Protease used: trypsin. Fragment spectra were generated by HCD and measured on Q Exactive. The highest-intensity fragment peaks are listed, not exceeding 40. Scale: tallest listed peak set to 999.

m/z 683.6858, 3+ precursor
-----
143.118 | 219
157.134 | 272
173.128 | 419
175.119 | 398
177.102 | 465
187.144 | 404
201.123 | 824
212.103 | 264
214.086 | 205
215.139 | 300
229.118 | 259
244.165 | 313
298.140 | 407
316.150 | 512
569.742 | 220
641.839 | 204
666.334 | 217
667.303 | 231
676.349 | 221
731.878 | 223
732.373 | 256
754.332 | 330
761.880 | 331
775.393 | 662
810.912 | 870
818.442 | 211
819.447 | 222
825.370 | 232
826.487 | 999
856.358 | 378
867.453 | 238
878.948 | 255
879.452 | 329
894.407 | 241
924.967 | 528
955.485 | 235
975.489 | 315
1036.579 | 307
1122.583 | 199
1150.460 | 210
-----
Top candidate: VTDIASYQC[Carbamidomethyl]K[Carbamidomethyl]PGDVVAIR (40%)
Precursor neutral mass: 2048.036 Da
Fragment assignments: {"y14^2": 810.912, "b2": 201.123, "y13^2": 775.393, "y16^2": 924.967, "b3": 316.150, "a2": 173.128, "b3-18": 298.140, "y1": 175.119, "y17^2": 975.489, "int(DI)": 229.118, "y12^2 iso1": 732.373, "y15^2": 867.453, "y12^2": 731.878}